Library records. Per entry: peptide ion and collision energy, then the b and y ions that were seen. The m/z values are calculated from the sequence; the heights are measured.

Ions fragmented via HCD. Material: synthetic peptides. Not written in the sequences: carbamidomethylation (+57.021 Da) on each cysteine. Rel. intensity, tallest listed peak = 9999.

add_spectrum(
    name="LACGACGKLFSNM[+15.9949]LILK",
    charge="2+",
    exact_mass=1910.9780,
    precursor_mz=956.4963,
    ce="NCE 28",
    mz=[147.113, 185.128, 260.197, 345.159, 373.281, 402.181, 473.218, 486.365, 633.248, 640.300, 690.270, 713.817, 720.391, 747.443, 755.910, 770.359, 784.420, 818.365, 826.901, 834.475, 864.436, 883.444, 899.954, 931.449, 981.544, 1078.517, 1094.628, 1222.723, 1279.744, 1439.775, 1539.712, 1567.833, 1652.796],
    y=[2878, 520, 6850, 1720, 2898, 1346, 3086, 1551, 1920, 1368, 524, 7099, 1517, 420, 503, 5053, 2357, 3217, 2558, 2632, 9999, 1149, 2873, 3786, 3401, 3188, 4189, 560, 2435, 2486, 502, 464, 1116],
    assignment=["y1", "b2", "y2", "b3", "y3", "b4", "b5", "y4", "b6", "b12(2+)", "b7", "b13(2+)", "y12(2+)", "y6", "y13(2+)", "b14(2+)", "y14(2+)", "b8", "b15(2+)", "y7", "y15(2+)", "b16(2+)", "y16(2+)", "b9", "y8", "b10", "y9", "y10", "y11", "y12", "b14", "y14", "b15"]
)

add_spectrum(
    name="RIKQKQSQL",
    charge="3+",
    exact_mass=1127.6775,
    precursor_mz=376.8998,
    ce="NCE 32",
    mz=[132.102, 270.192, 327.724, 391.753, 398.287, 435.269, 499.299, 526.346, 654.441, 782.500],
    y=[9999, 6513, 2798, 6244, 5165, 4148, 1087, 3774, 3427, 1122],
    assignment=["y1", "b2", "b5(2+)", "b6(2+)", "b3", "b7(2+)", "b8(2+)", "b4", "b5", "b6"]
)

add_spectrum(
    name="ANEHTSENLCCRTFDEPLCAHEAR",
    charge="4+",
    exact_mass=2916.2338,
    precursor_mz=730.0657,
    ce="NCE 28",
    mz=[175.119, 186.087, 246.156, 256.632, 292.151, 315.130, 372.166, 375.199, 385.159, 452.189, 477.235, 498.723, 512.258, 541.756, 553.237, 583.295, 587.931, 672.804, 687.951, 716.984, 743.325, 769.311, 789.009, 822.691, 848.355, 856.409, 860.862, 868.378, 881.393, 883.354, 891.369, 911.392, 918.375, 953.462, 961.409, 982.897, 996.438, 1017.951, 1031.423, 1074.972, 1087.965, 1183.010, 1233.533],
    y=[925, 926, 1501, 1120, 646, 390, 2314, 1727, 323, 1512, 4733, 316, 2895, 831, 1365, 4641, 286, 288, 291, 612, 6777, 752, 817, 1332, 657, 1373, 423, 1016, 353, 644, 351, 376, 3630, 1343, 327, 9999, 596, 499, 724, 731, 1732, 482, 878],
    assignment=["y1", "b2", "y2", "y4(2+)", "y5(2+)", "b3", "y6(2+)", "y3", "b7(2+)", "b4", "y8(2+)", "b9(2+)", "y4", "y9(2+)", "b5", "y5", "y14(3+)", "y11(2+)", "b17(3+)", "y17(3+)", "y6", "b7", "y19(3+)", "y20(3+)", "b21(3+)", "y7", "b14(2+)", "y21(3+)", "y14(2+)", "b8", "b22(3+)", "y22(3+)", "b15(2+)", "y8", "y15(2+)", "b16(2+)", "b9", "y16(2+)", "b17(2+)", "y17(2+)", "b18(2+)", "y19(2+)", "y20(2+)"]
)

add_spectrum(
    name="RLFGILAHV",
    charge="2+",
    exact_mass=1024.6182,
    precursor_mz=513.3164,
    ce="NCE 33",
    mz=[118.086, 255.145, 294.187, 326.182, 350.729, 386.247, 417.261, 439.266, 454.777, 474.282, 587.366, 609.372, 700.450, 756.440, 771.488, 869.524, 908.547],
    y=[39, 3610, 52, 622, 146, 120, 60, 184, 1240, 281, 1782, 58, 2556, 79, 9999, 45, 221],
    assignment=["y1", "y2", "b5(2+)", "y3", "b6(2+)", "b7(2+)", "b3", "y4", "b8(2+)", "b4", "b5", "y6", "b6", "y7", "b7", "y8", "b8"]
)

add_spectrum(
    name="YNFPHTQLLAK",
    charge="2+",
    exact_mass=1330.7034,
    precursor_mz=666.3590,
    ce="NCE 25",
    mz=[147.113, 218.150, 278.114, 331.234, 405.745, 425.182, 444.318, 444.704, 454.272, 501.246, 522.235, 527.806, 557.788, 572.377, 584.827, 593.306, 659.294, 673.424, 760.341, 810.483, 888.400, 907.536, 1001.484, 1054.604, 1114.568, 1168.647, 1185.605],
    y=[1160, 1683, 9999, 617, 1932, 2685, 361, 24, 3593, 189, 102, 5087, 177, 404, 1359, 80, 450, 1108, 287, 1084, 252, 9833, 638, 1404, 934, 97, 775],
    assignment=["y1", "y2", "b2", "y3", "y7(2+)", "b3", "y4", "b7(2+)", "y8(2+)", "b8(2+)", "b4", "y9(2+)", "b9(2+)", "y5", "y10(2+)", "b10(2+)", "b5", "y6", "b6", "y7", "b7", "y8", "b8", "y9", "b9", "y10", "b10"]
)

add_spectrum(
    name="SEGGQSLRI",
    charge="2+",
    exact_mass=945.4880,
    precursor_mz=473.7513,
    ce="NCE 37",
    mz=[132.102, 217.082, 274.103, 288.203, 401.287, 488.319, 616.378, 673.399, 730.421, 815.401, 859.463],
    y=[208, 2617, 298, 843, 603, 2402, 745, 1471, 9999, 74, 338],
    assignment=["y1", "b2", "b3", "y2", "y3", "y4", "y5", "y6", "y7", "b8", "y8"]
)

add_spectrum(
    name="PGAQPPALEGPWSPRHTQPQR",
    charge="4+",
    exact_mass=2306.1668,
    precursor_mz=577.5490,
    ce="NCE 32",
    mz=[155.081, 175.119, 226.119, 303.178, 315.172, 354.177, 400.230, 451.230, 463.909, 482.916, 510.278, 553.794, 560.286, 619.320, 619.655, 629.337, 646.834, 652.006, 695.360, 723.871, 788.392, 844.934, 880.453],
    y=[1850, 4482, 3091, 527, 670, 5004, 754, 2673, 2610, 2262, 2093, 5454, 828, 7636, 662, 796, 2619, 2968, 7084, 9999, 7216, 1753, 1343],
    assignment=["b2", "y1", "b3", "y2", "y5(2+)", "b4", "y3", "b5", "y11(3+)", "y12(3+)", "y8(2+)", "y9(2+)", "b16(3+)", "b7", "y16(3+)", "y5", "y10(2+)", "y17(3+)", "y11(2+)", "y12(2+)", "y13(2+)", "y14(2+)", "y15(2+)"]
)

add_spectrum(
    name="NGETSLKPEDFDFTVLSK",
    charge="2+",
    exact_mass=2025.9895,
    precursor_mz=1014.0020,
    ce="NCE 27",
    mz=[147.113, 172.072, 234.145, 301.114, 347.229, 402.162, 446.297, 489.194, 547.345, 602.278, 667.299, 694.413, 713.367, 730.373, 740.833, 769.909, 791.357, 809.440, 813.425, 827.426, 840.891, 863.949, 897.433, 928.470, 940.949, 956.509, 956.981, 1071.495, 1200.578, 1218.564, 1297.631, 1333.591, 1425.726, 1480.659, 1538.810, 1581.707, 1625.842, 1680.775, 1726.890, 1793.859, 1880.891],
    y=[508, 423, 1795, 920, 1904, 740, 712, 679, 526, 1101, 845, 1173, 454, 1001, 537, 295, 1450, 218, 700, 140, 336, 1888, 192, 367, 358, 972, 444, 1128, 221, 230, 9999, 1006, 2270, 384, 485, 589, 372, 873, 205, 713, 169],
    assignment=["y1", "b2", "y2", "b3", "y3", "b4", "y4", "b5", "y5", "b6", "b12(2+)", "y6", "y12(2+)", "b7", "b13(2+)", "y13(2+)", "b14(2+)", "y7", "y14(2+)", "b8", "b15(2+)", "y15(2+)", "b16(2+)", "y16(2+)", "b17(2+)", "y8", "y17(2+)", "b10", "y10", "b11", "y11", "b12", "y12", "b13", "y13", "b14", "y14", "b15", "y15", "b16", "b17"]
)

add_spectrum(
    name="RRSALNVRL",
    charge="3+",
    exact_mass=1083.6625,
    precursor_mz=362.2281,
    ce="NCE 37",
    mz=[132.102, 157.108, 200.624, 236.143, 251.161, 288.203, 292.685, 349.706, 387.271, 399.241, 400.242, 501.314, 584.363, 614.398, 685.436, 698.406, 772.468],
    y=[2079, 2573, 1776, 1440, 431, 1369, 2243, 9999, 1916, 1257, 394, 7714, 1121, 1274, 756, 1226, 783],
    assignment=["y1", "b2(2+)", "b3(2+)", "b4(2+)", "y4(2+)", "y2", "b5(2+)", "b6(2+)", "y3", "b7(2+)", "b3", "y4", "b5", "y5", "y6", "b6", "y7"]
)

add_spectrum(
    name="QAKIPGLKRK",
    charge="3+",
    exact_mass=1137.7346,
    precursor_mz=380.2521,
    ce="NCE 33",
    mz=[147.113, 200.103, 216.158, 272.700, 301.211, 303.214, 328.198, 349.737, 406.279, 431.309, 441.282, 470.327, 496.822, 505.845, 538.335, 544.393, 595.356, 601.414, 698.467, 811.551],
    y=[1310, 492, 240, 695, 542, 2802, 563, 9999, 1108, 4685, 456, 280, 742, 354, 215, 2088, 123, 6840, 6962, 487],
    assignment=["y1", "b2", "y3(2+)", "y4(2+)", "y5(2+)", "y2", "b3", "y6(2+)", "y7(2+)", "y3", "b4", "y8(2+)", "b9(2+)", "y9(2+)", "b5", "y4", "b6", "y5", "y6", "y7"]
)

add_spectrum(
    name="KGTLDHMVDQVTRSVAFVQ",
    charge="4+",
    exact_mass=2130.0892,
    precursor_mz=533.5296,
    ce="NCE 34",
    mz=[147.076, 246.145, 326.674, 392.195, 441.729, 494.589, 499.242, 515.282, 523.600, 556.623, 563.271, 580.302, 612.806, 652.341, 741.380, 783.382, 784.896, 834.430, 869.949, 882.450, 943.483, 997.477, 1224.604],
    y=[9745, 1097, 539, 561, 440, 309, 621, 1053, 1568, 1204, 483, 2673, 233, 1031, 175, 438, 892, 2355, 9999, 233, 4582, 404, 217],
    assignment=["y1", "y2", "b6(2+)", "b7(2+)", "b8(2+)", "b13(3+)", "b9(2+)", "b5", "b14(3+)", "b15(3+)", "b10(2+)", "b16(3+)", "b11(2+)", "b6", "b13(2+)", "b7", "b14(2+)", "b15(2+)", "b16(2+)", "b8", "b17(2+)", "b9", "b11"]
)